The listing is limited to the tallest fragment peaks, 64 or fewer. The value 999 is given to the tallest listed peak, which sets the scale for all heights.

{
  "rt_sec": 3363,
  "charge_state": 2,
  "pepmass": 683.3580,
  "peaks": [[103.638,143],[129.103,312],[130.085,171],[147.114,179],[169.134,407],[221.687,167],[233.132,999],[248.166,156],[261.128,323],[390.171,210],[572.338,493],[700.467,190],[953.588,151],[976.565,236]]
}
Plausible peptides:
- M[Oxidation]IEFEKPNITK - very likely
Formula: C61H100N14O19S | Monoisotopic mass: 1364.7010 Da | Precursor mass error: +0.3 ppm | Bonds covered: 4 of 10 | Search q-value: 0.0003 | Source protein: DNA-directed RNA polymerase subunit alpha (rpoA, Q04ML1) | Measured neutral mass: 1364.701 Da
What each peak is: y1 (147.114); y5 (572.338); y8 (976.565); b2 (261.128); b3 (390.171); y1-H2O (129.103); y1-NH3 (130.085); a2 (233.132)

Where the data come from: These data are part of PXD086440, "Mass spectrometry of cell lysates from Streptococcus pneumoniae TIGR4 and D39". The study's record names Streptococcus pneumoniae TIGR4 and Streptococcus pneumoniae D39. Proteins were subjected to digestion with trypsin. Measured on Q Exactive HF.